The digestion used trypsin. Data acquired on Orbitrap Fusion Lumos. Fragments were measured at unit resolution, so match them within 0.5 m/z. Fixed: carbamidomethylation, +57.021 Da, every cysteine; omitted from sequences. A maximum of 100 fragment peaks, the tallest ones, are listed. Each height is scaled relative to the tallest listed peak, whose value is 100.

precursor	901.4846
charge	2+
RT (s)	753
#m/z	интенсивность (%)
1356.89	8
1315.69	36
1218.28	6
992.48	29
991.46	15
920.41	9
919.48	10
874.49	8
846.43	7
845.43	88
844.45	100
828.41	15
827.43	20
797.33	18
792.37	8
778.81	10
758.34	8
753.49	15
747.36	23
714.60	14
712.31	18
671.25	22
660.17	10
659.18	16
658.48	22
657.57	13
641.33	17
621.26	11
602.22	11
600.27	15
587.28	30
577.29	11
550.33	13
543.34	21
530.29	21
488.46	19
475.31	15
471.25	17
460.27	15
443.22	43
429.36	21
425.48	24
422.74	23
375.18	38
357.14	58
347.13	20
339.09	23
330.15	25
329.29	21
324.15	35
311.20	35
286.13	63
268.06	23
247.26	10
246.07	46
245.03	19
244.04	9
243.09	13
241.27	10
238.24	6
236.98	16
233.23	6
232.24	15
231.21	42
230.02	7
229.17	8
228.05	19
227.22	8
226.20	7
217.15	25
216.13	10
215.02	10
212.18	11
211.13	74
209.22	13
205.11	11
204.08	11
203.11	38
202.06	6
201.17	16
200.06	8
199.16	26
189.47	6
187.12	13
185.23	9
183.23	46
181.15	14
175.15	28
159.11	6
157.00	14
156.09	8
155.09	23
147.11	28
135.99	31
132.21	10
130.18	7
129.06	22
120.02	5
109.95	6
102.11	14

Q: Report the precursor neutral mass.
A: With 1.00728 as the proton mass, (m/z − 1.00728) × 2 = 1800.955 Da.

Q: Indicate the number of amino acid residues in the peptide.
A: 16 residues long.

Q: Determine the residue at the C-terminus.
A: Residue: arginine (R).

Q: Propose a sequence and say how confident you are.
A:
1. ESSALPLLFPCGNLKR (confidence 99%)

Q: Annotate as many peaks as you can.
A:
y1: 175.15
y4: 530.29
y5: 587.28
y6: 747.36
y7: 844.45
y8: 991.46
y12^2+: 714.60
b2: 217.15
b4: 375.18
y7-17: 827.43
b2-18: 199.16
b3-18: 286.13
b4-18: 357.14
a1: 102.11
a4: 347.13
a5: 460.27
immonium F: 120.02